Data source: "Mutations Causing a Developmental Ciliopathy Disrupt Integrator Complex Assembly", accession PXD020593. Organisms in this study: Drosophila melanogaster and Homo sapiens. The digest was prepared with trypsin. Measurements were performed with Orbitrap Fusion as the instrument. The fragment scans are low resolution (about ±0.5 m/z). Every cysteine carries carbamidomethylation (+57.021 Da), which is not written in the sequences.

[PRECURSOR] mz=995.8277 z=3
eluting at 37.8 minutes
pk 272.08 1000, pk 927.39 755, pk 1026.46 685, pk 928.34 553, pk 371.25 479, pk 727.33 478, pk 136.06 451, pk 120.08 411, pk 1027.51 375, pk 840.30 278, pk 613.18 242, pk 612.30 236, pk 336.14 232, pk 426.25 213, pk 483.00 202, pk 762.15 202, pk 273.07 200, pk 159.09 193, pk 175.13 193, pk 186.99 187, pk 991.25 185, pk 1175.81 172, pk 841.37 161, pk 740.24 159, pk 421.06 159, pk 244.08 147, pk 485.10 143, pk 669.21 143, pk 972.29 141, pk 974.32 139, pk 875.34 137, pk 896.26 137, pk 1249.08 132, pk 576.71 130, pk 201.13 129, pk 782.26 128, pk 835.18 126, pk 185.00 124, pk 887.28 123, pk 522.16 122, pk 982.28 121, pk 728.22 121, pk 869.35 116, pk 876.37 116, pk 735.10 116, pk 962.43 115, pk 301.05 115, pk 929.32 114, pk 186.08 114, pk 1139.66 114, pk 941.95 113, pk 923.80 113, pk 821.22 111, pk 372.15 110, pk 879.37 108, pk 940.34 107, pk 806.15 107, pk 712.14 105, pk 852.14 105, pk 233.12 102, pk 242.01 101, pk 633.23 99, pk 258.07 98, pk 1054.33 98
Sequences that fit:
  LVYQEELSDTFGEYGDIVSIDQIVPR - almost certain, 99%
Modifications: none; Matched intensity: 55%; Backbone bonds with an ion: 13 of 25; Source protein: Insulator su(Hw) mRNA adaptor, isoform B (Isha, A8DYK5); Observed mass: 2984.461 Da; Stretches of unproven order: L1-E5, D9-D16, Q22-I23
Annotation:
ion	m/z
y1	175.13
y2	272.08
y3	371.25
y5	612.30
y6	727.33
y7	840.30
y8	927.39
y9	1026.46
y10	1139.66
b5	633.23
b6	762.15
b7	875.34
b8	962.43
b16++	923.80
a2	185.00
imm. F	120.08
imm. Y	136.06
y3 13C	372.15
y6 13C	728.22
y7 13C	841.37
y8 13C	928.34
y9 13C	1027.51